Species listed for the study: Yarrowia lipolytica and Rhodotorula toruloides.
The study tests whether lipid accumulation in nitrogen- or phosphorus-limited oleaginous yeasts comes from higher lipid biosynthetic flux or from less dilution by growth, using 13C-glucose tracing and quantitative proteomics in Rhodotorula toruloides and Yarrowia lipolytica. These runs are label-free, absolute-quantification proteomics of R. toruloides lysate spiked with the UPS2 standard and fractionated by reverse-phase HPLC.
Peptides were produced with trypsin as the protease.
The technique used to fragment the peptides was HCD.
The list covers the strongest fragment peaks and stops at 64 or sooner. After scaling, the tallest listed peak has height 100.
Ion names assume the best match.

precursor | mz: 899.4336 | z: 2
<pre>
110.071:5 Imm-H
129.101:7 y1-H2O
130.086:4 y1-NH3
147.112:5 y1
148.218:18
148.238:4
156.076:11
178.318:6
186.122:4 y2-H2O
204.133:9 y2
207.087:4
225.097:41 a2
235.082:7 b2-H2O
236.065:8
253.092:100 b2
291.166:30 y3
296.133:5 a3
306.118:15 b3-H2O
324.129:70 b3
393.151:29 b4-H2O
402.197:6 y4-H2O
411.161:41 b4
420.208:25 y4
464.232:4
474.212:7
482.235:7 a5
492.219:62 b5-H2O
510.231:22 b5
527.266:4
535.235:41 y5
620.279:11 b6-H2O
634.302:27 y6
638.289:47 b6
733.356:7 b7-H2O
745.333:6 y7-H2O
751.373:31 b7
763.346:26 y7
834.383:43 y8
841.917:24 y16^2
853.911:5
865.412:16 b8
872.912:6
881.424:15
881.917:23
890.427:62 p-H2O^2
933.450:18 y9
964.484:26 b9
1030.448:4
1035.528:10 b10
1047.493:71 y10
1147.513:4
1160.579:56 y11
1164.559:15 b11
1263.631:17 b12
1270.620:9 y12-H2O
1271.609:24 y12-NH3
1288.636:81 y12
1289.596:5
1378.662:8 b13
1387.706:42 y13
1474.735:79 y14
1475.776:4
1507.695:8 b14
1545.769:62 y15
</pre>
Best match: DHASVQINVAEVDESGK (prob. 99%)
Mass error: -0.8 ppm | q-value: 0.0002 | Organism: Rhodotorula toruloides | Residues the ladder does not order: none